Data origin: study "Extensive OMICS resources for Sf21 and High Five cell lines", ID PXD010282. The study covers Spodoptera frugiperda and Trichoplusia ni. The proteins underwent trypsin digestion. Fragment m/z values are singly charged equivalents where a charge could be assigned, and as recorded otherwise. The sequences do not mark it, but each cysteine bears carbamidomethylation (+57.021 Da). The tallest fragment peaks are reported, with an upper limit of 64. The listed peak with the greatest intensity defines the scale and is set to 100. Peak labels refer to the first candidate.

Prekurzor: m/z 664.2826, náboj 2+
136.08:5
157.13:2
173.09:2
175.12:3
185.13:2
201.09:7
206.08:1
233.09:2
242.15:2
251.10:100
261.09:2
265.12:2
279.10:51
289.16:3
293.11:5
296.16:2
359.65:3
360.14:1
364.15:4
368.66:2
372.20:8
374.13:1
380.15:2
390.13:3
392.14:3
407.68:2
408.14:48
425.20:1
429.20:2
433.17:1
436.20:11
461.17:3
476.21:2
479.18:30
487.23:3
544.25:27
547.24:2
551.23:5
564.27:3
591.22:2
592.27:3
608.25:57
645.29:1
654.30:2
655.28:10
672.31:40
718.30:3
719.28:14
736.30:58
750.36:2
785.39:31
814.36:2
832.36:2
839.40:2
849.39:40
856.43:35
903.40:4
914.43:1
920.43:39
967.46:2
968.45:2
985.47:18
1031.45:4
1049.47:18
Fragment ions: 175.12 is y1; 289.16 is y2; 436.20 is y3; 551.23 is y4; 608.25 is y5; 736.30 is y6; 368.66 is y6 2+; 849.39 is y7; 425.20 is y7 2+; 920.43 is y8; 1049.47 is y9; 279.10 is b2; 408.14 is b3; 479.18 is b4; 592.27 is b5; 372.20 is y3-CH4SO; 487.23 is y4-CH4SO; 544.25 is y5-CH4SO; 591.22 is y5-NH3; 672.31 is y6-CH4SO; 718.30 is y6-H2O; 719.28 is y6-NH3; 359.65 is y6-H2O 2+; 360.14 is y6-NH3 2+; 785.39 is y7-CH4SO; 832.36 is y7-NH3; 856.43 is y8-CH4SO; 903.40 is y8-NH3; 985.47 is y9-CH4SO; 1031.45 is y9-H2O; 261.09 is b2-H2O; 390.13 is b3-H2O; 461.17 is b4-H2O; 251.10 is a2; 380.15 is a3; 564.27 is a5; 655.28 is precursor-H2O 2+; 157.13 is internal AL-CO; 173.09 is internal EA-CO; 185.13 is internal AL; 201.09 is internal EA; 242.15 is internal LQ; 265.12 is internal YE-CO; 293.11 is internal YE; 364.15 is internal YEA; 136.08 is imm. Y
Proposed peptides:
1. DYEALQGDM(ox)NR [confident, 99%]
PTMs: oxidation on M9
Chemical formula: C53H82N16O22S
Theoretical neutral mass: 1326.5510 Da
Mass error: -0.3 ppm
Explained intensity: 95%
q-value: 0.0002
Observed mass: 1326.551 Da
Stretches of unproven order: D1-Y2